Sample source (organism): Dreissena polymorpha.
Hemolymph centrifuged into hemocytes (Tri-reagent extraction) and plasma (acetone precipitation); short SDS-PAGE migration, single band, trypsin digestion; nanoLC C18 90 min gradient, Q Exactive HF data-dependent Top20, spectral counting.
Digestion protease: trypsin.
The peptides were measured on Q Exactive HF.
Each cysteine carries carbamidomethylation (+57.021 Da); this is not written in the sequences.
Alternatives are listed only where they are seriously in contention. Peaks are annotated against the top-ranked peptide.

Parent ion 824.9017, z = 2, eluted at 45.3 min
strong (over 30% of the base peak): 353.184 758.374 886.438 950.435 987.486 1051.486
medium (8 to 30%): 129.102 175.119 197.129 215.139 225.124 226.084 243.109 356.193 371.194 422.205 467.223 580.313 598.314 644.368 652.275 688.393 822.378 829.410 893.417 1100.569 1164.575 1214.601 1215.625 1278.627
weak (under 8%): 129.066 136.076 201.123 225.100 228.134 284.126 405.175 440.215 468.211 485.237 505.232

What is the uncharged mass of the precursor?
1647.789 Da, calculated as (m/z − 1.00728) × 2.

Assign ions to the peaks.
175.119: y1, 505.232: y4, 652.275: y5, 822.378: y7, 893.417: y8, 950.435: y9, 1051.486: y10, 1164.575: y11, 1278.627: y12, 371.194: b3, 485.237: b4, 598.314: b5, 886.438: y9-CH4SO, 987.486: y10-CH4SO, 1100.569: y11-CH4SO, 225.124: b2-H2O, 353.184: b3-H2O, 467.223: b4-H2O, 468.211: b4-NH3, 580.313: b5-H2O, 215.139: a2, 129.066: GA internal, 228.134: NL internal, 243.109: QN internal, 356.193: LQN internal

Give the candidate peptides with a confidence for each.
ELQNLTGAGIM[Oxidation]NSER
Probability correct: 0.99

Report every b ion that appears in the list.
b3, b4 and b5.

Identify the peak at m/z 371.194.
For m/z 371.194, the assignment is b3: the first 3 residues (ELQ), charge 1+.

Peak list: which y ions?
y1, y4, y5, y7, y8, y9, y10, y11 and y12.